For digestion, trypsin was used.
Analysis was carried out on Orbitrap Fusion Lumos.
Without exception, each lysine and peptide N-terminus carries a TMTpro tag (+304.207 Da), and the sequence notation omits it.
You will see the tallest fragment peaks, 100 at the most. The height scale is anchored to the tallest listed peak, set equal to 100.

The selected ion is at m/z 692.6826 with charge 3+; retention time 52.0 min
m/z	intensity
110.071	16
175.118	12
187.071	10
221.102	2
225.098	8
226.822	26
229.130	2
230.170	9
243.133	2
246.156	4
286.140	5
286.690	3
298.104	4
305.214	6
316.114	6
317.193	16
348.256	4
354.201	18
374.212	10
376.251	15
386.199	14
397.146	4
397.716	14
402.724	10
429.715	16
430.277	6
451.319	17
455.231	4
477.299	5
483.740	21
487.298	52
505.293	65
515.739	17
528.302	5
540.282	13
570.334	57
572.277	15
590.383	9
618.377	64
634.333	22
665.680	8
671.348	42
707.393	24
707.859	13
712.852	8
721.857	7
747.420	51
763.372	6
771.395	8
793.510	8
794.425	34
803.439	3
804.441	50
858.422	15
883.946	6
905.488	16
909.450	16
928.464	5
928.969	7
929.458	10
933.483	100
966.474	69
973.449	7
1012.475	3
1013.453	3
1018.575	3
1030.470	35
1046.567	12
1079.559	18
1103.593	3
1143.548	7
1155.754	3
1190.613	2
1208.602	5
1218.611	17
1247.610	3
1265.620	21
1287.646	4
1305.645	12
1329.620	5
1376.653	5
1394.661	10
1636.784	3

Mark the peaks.
175.118 (y1), 246.156 (y2), 317.193 (y3), 430.277 (y4), 487.298 (y5), 634.333 (y6), 771.395 (y7), 386.199 (y7(2+)), 858.422 (y8), 429.715 (y8(2+)), 973.449 (y9), 1030.470 (y10), 515.739 (y10(2+)), 1143.548 (y11), 572.277 (y11(2+)), 1329.620 (y13), 376.251 (b1), 505.293 (b2), 618.377 (b3), 747.420 (b4), 804.441 (b5), 933.483 (b6), 1046.567 (b7), 1103.593 (b8), 1218.611 (b9), 1305.645 (b10), 721.857 (b11(2+)), 229.130 (y2-17), 570.334 (y6-64), 707.393 (y7-64), 354.201 (y7-64(2+)), 794.425 (y8-64), 397.716 (y8-64(2+)), 909.450 (y9-64), 966.474 (y10-64), 1013.453 (y10-17), 483.740 (y10-64(2+)), 1079.559 (y11-64), 540.282 (y11-64(2+)), 1208.602 (y12-64), 1265.620 (y13-64), 1394.661 (y14-64), 1636.784 (y16-64), 1287.646 (b10-18), 712.852 (b11-18(2+)), 348.256 (a1), 477.299 (a2), 590.383 (a3), 905.488 (a6), 1018.575 (a7), 1190.613 (a9), 671.348 (precursor-64(3+)), 187.071 (int EG), 225.098 (int SH), 243.133 (int EI), 286.140 (int IGD), 298.104 (int EGE-18), 316.114 (int EGE), 397.146 (int GDSH), 110.071 (imm(H)), 305.214 (intact tag)

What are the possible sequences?
AEIEGEIGDSHM(+15.99)GLAAR
Reliability: very high, 99%

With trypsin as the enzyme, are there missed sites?
No, none.

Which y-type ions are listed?
y1, y2, y3, y4, y5, y6, y7, y8, y9, y10, y11 and y13.

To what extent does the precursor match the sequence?
Error in ppm: -0.9 (calculated m/z 692.6832).

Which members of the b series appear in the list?
b1, b2, b3, b4, b5, b6, b7, b8, b9, b10 and b11.